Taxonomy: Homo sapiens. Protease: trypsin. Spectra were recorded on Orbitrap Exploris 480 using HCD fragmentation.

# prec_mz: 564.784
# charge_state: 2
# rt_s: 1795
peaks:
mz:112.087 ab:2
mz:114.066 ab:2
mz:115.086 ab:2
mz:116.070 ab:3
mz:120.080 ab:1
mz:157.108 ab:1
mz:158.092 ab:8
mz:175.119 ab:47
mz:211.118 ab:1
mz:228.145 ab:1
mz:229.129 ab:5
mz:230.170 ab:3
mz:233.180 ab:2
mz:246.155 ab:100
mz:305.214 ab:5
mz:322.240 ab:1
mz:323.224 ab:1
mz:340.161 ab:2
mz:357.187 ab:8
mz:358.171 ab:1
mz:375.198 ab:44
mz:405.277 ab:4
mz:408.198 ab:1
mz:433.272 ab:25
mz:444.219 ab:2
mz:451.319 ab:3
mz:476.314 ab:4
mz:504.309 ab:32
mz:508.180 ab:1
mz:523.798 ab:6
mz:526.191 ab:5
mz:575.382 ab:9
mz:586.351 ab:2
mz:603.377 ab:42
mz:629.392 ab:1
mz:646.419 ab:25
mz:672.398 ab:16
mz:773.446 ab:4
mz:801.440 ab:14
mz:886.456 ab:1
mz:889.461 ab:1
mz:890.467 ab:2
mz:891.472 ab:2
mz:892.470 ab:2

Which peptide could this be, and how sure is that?
[TMTpro]-QAVC[Trioxidation]EAR, probability 90%

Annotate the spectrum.
y2 (246.155), y1 (175.119), y3 (375.198), b3 (603.377), b2 (504.309), b1 (433.272), a3 (575.382), y3-H2O (357.187), y1-NH3 (158.092), y2-NH3 (229.129), intact tag (305.214), y4 (526.191), a2 (476.314), a1 (405.277), b3-NH3 (586.351), Imm-R-NH3 (112.087), y2-H2O (228.145), y4-H2O (508.180), y3-NH3 (358.171), y1-H2O (157.108)

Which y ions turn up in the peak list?
y1, y2, y3 and y4.

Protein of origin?
Filamin-binding LIM protein 1 (FBLIM1, Q8WUP2), residues 32 to 38.

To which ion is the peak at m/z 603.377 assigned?
It is b3 at m/z 603.377: the first 3 residues (QAV), charge 1+.

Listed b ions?
b1, b2 and b3.